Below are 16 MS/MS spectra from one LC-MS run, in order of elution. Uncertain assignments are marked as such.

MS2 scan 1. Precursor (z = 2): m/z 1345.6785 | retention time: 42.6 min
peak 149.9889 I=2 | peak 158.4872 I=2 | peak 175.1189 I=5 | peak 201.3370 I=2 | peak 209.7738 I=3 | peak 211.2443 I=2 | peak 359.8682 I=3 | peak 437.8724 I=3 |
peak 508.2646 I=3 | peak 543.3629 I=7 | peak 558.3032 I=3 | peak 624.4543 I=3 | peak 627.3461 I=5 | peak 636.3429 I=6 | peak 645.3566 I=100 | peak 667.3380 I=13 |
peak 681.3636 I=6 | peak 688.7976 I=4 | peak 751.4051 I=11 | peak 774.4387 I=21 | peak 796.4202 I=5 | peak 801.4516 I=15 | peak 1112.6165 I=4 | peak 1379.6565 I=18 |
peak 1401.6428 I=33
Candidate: no confident match

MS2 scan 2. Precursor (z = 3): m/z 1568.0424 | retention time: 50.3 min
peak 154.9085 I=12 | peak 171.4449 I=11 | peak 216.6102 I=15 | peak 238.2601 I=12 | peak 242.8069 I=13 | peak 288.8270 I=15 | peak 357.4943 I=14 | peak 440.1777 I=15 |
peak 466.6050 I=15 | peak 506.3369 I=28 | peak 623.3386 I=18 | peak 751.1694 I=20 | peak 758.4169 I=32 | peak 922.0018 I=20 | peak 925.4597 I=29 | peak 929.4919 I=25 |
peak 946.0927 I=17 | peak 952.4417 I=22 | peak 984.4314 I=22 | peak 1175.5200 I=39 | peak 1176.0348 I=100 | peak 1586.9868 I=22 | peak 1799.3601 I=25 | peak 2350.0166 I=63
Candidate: unassigned

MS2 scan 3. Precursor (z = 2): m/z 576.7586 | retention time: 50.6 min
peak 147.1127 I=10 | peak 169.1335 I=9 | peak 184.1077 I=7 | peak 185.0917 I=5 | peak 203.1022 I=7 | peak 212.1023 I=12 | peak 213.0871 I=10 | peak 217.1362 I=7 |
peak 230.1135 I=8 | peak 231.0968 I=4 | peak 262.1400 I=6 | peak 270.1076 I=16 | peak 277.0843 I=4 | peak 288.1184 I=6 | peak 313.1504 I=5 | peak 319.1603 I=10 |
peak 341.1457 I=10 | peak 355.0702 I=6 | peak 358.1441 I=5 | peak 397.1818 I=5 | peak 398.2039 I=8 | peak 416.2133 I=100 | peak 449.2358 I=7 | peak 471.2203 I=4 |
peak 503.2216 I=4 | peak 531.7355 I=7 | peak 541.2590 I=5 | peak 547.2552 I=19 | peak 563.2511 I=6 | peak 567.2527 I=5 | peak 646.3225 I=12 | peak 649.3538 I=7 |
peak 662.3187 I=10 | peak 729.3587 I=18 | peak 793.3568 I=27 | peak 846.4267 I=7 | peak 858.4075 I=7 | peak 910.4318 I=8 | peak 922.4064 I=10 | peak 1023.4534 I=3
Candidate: not identified

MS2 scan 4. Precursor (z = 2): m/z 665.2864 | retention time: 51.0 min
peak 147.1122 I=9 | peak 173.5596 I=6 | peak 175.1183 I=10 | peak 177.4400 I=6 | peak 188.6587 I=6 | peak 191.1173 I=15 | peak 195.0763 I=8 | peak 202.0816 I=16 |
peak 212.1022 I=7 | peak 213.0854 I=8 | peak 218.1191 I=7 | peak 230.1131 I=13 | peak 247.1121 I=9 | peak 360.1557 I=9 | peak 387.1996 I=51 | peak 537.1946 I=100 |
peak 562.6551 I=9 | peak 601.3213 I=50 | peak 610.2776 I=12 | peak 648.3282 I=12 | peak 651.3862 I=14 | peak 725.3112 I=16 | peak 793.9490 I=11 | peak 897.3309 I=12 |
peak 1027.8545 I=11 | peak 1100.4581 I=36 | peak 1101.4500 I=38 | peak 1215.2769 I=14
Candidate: TQPDYDYQDGK (prob. 75%) / something unlisted (prob. 25%)
Assignments:
y1 147.1122
b2-H2O 212.1022
b2-NH3 213.0854
b2 230.1131
y5 610.2776
y6 725.3112
y9 1100.4581

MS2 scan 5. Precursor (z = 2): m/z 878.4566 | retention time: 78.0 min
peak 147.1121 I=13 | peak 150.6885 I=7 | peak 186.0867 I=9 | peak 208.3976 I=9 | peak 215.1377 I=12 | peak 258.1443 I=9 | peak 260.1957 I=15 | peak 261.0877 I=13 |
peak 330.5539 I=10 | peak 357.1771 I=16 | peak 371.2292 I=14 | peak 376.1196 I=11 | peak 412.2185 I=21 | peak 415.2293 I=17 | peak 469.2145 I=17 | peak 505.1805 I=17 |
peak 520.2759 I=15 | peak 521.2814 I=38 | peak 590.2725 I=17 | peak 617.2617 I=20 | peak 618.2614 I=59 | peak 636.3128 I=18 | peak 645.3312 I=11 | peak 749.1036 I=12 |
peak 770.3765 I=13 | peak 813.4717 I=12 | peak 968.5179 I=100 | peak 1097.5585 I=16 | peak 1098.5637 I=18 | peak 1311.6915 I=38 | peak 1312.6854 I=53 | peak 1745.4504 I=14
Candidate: unassigned

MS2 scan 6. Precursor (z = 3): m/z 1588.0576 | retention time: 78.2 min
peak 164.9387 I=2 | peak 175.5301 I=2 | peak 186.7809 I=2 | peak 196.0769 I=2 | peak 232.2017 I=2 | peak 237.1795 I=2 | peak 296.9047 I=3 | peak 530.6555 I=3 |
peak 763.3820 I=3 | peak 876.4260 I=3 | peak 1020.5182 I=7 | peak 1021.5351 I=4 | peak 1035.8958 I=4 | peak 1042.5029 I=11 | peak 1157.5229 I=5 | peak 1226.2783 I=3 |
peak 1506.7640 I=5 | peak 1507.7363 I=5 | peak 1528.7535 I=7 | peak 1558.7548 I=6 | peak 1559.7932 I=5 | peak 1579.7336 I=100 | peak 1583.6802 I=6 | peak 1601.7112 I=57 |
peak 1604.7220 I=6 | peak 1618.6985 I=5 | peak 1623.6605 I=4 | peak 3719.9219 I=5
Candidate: no confident match

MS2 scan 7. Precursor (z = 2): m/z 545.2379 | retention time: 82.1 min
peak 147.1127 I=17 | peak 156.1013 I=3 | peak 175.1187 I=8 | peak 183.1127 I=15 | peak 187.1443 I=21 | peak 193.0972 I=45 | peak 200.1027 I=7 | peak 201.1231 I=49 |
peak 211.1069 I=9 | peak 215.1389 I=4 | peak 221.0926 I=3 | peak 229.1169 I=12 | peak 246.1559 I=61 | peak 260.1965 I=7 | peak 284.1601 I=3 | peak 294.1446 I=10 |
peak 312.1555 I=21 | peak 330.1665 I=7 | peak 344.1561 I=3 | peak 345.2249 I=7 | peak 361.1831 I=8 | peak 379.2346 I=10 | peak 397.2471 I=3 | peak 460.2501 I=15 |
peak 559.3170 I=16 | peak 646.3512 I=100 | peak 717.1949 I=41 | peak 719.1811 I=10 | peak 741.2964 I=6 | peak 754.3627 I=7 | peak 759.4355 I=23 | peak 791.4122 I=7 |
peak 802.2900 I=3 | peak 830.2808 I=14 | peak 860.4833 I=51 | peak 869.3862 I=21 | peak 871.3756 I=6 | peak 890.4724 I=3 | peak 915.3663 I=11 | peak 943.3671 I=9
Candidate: unidentified
Several fragments fit a peptide of similar m/z: EVTISVVDAR, 2+, precursor 544.80. Ions: y1 175.1187, b2 229.1169, y2 246.1559, b3 330.1665, y3 361.1831, y4 460.2501, y5 559.3170, y6 646.3512, y7 759.4355, y8 860.4833

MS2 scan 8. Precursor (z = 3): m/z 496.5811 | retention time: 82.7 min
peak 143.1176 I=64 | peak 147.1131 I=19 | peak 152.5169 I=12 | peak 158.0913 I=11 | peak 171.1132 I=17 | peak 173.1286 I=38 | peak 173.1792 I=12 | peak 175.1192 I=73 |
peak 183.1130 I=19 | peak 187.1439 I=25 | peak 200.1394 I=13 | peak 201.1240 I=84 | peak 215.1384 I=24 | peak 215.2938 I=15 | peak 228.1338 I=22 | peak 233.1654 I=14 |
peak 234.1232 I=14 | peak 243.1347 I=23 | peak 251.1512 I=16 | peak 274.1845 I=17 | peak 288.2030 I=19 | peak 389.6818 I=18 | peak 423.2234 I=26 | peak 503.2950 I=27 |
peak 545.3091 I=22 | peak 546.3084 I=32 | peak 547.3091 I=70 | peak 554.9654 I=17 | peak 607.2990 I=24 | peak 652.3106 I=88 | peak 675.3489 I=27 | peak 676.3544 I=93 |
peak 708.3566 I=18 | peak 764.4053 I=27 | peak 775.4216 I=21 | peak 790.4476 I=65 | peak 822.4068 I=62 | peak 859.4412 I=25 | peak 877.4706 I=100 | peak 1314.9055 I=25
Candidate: not identified

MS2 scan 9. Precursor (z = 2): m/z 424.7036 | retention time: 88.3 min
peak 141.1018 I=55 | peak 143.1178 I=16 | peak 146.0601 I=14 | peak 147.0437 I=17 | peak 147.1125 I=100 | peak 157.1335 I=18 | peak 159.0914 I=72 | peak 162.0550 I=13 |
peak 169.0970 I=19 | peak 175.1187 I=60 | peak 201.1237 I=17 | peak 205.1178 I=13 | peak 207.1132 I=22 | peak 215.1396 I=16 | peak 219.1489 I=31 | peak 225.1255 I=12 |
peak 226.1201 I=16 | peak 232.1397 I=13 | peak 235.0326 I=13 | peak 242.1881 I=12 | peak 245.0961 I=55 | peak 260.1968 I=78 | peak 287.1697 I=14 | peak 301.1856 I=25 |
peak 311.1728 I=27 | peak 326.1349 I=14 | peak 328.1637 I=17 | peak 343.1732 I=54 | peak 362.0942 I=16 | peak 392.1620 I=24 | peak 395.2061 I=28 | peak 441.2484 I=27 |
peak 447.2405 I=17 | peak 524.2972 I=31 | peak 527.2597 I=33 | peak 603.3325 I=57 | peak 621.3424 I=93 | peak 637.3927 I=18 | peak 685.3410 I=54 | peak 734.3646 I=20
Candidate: unassigned

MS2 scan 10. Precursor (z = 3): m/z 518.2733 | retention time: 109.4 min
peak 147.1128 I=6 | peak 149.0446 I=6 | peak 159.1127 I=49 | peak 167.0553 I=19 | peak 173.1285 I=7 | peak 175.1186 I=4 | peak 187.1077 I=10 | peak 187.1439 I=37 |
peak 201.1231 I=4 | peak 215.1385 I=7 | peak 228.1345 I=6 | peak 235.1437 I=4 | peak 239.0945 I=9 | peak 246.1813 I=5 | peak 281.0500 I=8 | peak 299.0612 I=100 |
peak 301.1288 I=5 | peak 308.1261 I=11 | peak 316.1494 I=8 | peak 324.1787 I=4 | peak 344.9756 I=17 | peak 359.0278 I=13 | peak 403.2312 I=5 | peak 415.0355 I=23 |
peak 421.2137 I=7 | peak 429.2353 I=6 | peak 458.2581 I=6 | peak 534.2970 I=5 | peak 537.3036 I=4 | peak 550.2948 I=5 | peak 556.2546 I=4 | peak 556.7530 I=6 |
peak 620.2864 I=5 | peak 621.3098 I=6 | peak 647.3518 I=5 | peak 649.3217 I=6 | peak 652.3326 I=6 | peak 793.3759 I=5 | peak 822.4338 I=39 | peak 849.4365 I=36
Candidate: no confident match

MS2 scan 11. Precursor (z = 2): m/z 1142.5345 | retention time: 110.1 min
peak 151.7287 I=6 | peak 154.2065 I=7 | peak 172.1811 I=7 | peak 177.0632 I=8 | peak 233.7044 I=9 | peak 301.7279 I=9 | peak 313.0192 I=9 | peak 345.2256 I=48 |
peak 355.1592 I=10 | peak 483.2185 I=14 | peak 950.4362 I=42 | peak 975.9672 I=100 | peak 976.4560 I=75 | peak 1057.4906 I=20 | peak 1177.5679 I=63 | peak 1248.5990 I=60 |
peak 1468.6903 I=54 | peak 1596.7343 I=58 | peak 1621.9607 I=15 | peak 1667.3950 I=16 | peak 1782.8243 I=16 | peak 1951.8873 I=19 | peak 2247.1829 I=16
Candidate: GLYPAGEGAGYAGGITSAAC[Carbamidomethyl]DGIR (prob. 90%)
Modifications: carbamidomethylation on C20
Chemical formula: C97H150N28O34S
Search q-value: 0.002
Assignments:
y3 345.2256
internal PAGEGA 483.2185
y9 950.4362
y21++ 975.9672
y22++ 1057.4906
y12 1177.5679
y13 1248.5990
y15 1468.6903
y17 1596.7343
y19 1782.8243

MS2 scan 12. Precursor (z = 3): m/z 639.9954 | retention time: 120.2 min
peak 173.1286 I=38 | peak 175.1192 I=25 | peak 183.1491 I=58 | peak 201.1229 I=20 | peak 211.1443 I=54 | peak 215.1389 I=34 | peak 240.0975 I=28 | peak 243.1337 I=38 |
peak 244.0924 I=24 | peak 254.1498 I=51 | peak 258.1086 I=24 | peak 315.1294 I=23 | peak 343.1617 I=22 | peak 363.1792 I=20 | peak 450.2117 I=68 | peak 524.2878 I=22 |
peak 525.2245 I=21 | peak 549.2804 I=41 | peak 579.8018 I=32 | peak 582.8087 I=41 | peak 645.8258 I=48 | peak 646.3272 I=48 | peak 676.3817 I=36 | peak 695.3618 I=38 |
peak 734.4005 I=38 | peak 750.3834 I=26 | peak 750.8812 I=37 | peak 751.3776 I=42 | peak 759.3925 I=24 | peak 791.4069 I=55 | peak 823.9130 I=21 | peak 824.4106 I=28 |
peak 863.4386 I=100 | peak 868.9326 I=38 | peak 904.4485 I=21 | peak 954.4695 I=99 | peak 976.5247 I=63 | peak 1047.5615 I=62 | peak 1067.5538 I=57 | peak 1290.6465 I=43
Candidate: unidentified

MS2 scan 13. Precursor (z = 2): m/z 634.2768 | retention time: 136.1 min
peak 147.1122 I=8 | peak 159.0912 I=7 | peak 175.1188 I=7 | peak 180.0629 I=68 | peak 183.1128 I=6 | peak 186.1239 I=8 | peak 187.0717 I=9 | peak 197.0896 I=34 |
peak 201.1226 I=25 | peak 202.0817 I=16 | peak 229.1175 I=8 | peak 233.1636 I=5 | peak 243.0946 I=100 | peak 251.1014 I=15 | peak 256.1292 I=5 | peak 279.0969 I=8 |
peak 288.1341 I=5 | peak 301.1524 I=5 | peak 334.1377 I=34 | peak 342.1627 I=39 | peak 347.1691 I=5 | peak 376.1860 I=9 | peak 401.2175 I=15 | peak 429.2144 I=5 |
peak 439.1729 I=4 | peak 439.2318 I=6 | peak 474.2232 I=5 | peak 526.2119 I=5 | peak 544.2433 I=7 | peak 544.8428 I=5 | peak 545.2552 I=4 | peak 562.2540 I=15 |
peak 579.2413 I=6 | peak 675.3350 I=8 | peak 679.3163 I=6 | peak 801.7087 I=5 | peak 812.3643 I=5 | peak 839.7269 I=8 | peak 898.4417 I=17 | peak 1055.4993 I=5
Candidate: no peptide assigned

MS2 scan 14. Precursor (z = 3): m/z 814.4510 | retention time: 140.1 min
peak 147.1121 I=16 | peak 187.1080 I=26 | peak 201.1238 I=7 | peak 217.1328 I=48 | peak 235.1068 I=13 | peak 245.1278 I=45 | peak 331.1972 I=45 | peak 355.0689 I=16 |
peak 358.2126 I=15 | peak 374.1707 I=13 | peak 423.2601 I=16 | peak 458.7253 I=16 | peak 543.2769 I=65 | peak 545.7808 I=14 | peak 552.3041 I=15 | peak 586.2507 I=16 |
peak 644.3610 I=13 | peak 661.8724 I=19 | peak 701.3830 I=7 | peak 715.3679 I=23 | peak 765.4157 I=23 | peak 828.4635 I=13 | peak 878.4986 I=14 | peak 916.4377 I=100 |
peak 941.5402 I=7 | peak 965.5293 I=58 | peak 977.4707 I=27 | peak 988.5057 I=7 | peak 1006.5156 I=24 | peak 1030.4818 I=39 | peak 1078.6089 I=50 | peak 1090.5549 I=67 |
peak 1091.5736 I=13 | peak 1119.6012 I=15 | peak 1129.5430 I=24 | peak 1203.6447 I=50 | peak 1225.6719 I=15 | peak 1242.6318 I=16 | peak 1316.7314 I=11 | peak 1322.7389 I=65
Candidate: not identified

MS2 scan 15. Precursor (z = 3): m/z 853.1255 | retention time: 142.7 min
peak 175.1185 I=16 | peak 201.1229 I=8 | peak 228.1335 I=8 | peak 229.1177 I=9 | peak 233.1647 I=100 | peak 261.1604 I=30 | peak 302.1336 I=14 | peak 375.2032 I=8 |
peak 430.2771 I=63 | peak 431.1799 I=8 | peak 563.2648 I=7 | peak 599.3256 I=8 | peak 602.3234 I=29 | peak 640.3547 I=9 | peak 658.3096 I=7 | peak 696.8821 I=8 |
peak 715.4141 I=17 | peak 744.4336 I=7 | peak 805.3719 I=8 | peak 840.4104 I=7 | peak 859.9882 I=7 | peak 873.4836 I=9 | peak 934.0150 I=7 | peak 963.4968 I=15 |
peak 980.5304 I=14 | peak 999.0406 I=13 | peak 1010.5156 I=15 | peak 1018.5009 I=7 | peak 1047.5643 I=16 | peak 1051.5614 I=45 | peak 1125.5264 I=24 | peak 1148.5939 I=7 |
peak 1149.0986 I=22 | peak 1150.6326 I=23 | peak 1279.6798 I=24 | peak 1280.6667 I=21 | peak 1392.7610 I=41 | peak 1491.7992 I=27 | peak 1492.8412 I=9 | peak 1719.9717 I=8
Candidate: no peptide assigned

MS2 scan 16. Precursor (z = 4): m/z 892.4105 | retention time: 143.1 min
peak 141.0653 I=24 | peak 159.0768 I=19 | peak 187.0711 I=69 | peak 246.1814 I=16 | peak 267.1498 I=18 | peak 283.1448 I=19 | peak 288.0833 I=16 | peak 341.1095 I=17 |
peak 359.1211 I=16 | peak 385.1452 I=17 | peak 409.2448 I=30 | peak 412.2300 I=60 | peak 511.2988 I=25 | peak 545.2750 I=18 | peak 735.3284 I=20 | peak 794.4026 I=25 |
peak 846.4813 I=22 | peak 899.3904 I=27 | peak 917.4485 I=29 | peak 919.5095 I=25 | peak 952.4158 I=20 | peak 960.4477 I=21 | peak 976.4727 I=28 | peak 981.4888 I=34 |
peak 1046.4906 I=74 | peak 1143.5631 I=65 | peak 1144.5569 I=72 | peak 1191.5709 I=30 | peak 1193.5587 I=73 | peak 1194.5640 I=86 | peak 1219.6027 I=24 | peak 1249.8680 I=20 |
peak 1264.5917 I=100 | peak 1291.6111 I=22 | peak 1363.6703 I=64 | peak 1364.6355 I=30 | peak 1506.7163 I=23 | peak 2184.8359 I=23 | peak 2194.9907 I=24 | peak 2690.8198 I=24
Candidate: ADGDFDESDQHALEALSM[Oxidation]LAAVAFENYEVHQK (prob. 90%)
Modifications: oxidation on M18
Chemical formula: C154H228N40O56S
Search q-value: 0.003
Protein's organism: Bdellovibrio bacteriovorus
Assignments:
a2 159.0768
b2 187.0711
internal DGD 288.0833
b4-H2O 341.1095
b4 359.1211
y3 412.2300
y4 511.2988
y7 917.4485
y8 1046.4906
y9 1193.5587
y9 isotope 1194.5640
y10 1264.5917
y11 1363.6703

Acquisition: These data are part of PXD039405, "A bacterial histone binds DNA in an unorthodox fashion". The sample: organism: Bdellovibrio bacteriovorus; material: cells; extract: whole cell extract; method: Q Exactive, HCD, 120 min gradient. The digestion used trypsin. The peptide ions were fragmented by HCD.